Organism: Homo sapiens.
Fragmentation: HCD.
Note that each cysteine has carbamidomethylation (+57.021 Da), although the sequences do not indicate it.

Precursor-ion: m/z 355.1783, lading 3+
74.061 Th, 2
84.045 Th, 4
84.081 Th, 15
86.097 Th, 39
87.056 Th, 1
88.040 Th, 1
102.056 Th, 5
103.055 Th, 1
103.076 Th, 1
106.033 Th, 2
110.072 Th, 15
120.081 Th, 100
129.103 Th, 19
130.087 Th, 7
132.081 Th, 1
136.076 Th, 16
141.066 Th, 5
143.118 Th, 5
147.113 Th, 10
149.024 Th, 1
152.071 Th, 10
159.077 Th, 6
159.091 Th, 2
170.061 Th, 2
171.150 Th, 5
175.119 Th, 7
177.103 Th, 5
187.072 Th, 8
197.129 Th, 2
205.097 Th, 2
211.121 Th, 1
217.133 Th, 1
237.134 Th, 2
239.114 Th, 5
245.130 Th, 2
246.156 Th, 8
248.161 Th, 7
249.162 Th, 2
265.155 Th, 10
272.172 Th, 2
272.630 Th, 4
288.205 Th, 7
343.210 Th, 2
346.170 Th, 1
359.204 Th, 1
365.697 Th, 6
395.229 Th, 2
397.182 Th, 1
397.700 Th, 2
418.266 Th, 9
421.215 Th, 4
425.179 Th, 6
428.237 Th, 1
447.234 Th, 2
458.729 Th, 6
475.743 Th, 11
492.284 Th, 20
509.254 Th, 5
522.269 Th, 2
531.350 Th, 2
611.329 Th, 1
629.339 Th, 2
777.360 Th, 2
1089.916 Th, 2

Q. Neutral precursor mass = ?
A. In daltons, 1062.513, from (m/z − 1.00728) × 3.

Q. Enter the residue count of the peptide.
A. Number of residues: 9.

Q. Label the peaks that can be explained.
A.
- 74.061: y1^2+
- 84.045: imm(E-H2O)
- 84.081: imm(K-NH3)
- 102.056: imm(E)
- 110.072: imm(H)
- 120.081: imm(F)
- 129.103: y1-H2O
- 130.087: y1-NH3
- 147.113: y1
- 159.077: int(GE-CO)
- 177.103: a2
- 187.072: int(GE)
- 205.097: b2
- 211.121: int(TH-CO)
- 217.133: int(PF-CO)
- 239.114: int(TH)
- 245.130: int(PF)
- 248.161: y2
- 365.697: y6^2+
- 395.229: y3
- 421.215: y7-H2O^2+
- 425.179: int(GETH)
- 458.729: y8^2+
- 492.284: y4
- 611.329: y5-H2O
- 629.339: y5

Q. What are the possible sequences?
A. FGETHPFTK, 99%